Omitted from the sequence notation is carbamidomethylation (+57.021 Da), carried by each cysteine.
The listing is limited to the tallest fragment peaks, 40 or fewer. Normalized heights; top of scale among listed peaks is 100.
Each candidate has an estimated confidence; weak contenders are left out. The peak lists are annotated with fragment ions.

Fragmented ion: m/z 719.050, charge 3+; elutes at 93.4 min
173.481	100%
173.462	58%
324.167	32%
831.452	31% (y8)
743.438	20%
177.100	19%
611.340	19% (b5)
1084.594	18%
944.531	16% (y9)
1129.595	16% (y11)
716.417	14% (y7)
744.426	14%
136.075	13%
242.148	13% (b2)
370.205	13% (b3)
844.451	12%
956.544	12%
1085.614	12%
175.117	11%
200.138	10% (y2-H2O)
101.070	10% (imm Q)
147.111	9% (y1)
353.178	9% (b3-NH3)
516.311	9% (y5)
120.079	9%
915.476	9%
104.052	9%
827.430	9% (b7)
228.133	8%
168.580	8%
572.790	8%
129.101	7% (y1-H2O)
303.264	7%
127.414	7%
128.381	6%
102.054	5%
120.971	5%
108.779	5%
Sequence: LQQQITDAQNALDTVLNAAK [0.90]
Modifications: none
Chemical formula: C91H155N27O33
Calculated mass: 2154.1281 Da
Bonds covered: 10 of 19
From protein: Transducin beta 2 (ROHU_019954, A0A498NA28)
Neutral mass: 2154.128 Da
Residues the ladder does not order: L1-Q2, Q4-I5, T6-D7, A8-Q9, N10-A11, T14-V15, L16-A19

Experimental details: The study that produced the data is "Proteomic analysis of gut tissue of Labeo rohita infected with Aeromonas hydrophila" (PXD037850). In terms of species, the sample is from Labeo rohita. Sample details: material: intestine tissue; treatment: vehicle (PBS injection); time: 48 hours post infection. The protease here was trypsin. Tandem mass spectra were obtained on Orbitrap Fusion by means of HCD fragmentation.